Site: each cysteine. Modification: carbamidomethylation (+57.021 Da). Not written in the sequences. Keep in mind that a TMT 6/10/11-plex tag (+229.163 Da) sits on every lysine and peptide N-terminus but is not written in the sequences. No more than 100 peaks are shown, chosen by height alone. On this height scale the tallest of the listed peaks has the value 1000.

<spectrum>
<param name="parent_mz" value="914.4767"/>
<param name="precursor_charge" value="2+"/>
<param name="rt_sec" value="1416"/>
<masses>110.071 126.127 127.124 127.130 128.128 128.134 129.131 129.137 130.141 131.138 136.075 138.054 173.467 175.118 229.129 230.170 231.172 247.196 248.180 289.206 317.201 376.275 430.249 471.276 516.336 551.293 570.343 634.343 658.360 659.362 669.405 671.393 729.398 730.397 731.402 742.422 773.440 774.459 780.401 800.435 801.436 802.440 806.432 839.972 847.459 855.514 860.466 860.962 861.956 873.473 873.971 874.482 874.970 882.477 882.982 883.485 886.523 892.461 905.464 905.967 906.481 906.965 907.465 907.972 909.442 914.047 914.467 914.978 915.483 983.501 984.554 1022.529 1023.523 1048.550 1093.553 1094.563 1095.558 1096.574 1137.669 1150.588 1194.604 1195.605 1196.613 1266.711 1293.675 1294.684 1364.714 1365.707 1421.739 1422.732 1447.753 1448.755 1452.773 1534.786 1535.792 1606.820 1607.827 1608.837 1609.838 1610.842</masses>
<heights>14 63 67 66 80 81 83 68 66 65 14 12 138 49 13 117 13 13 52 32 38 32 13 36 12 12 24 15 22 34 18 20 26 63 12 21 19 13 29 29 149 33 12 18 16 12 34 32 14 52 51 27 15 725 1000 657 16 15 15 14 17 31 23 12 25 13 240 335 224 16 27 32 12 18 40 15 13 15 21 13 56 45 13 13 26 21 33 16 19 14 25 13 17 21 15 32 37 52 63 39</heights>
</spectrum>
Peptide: SM[Oxidation]AVTALEQTSAFAR
Assignment confidence: 0.90
Modified residues: oxidation on M2; Theoretical neutral mass: 1826.9399 Da; Error: -0.6 ppm; Explained intensity: 63%; Protein match: Citrate synthase (CTHT_0008530, G0S029); Observed mass: 1826.939 Da
Assignments: y1 (175.118), y5 (551.293), y7 (780.401), y8 (909.442), y9 (1022.529), y10 (1093.553), y11 (1194.604), y12 (1293.675), b1 (317.201), b4 (634.343), b6 (806.432), b8 (1048.550), b11 (1364.714), y2-NH3 (229.129), y14-CH4SO (1447.753), b3-CH4SO (471.276), b4-CH4SO (570.343), b5-CH4SO (671.393), b7-CH4SO (855.514), b8-CH4SO (984.554), a1 (289.206), parent-CH4SO²⁺ (882.477), parent-H2O²⁺ (905.464), intact tag (230.170), reporter (126.127), reporter (127.124), reporter (127.130), reporter (128.128), reporter (128.134), reporter (129.131), reporter (129.137), reporter (130.141), reporter (131.138), intact tag M+1 (231.172), parent-CH4SO²⁺ M+1 (882.982), parent-CH4SO²⁺ M+2 (883.485), parent-H2O²⁺ M+1 (905.967), y10 M+1 (1094.563), y10 M+2 (1095.558), y11 M+1 (1195.605), y11 M+2 (1196.613), y12 M+1 (1294.684), b11 M+1 (1365.707), y14-CH4SO M+1 (1448.755)

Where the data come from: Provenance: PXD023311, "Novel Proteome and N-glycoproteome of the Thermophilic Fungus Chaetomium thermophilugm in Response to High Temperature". Sample species: Thermochaetoides thermophila. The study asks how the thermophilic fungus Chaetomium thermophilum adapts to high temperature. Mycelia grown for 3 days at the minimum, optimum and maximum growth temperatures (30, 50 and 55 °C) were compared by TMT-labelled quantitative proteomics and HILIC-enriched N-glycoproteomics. Conditions of this sample: strain: CGMCC 3.17990; material: mycelium; medium: CCM medium; time: 3 days growth; temperature: 30, 50 and 55 °C mixed in one TMT set; fraction: 17. Proteins were subjected to digestion with trypsin. Acquisition details: instrument Q Exactive Plus, fragmentation HCD.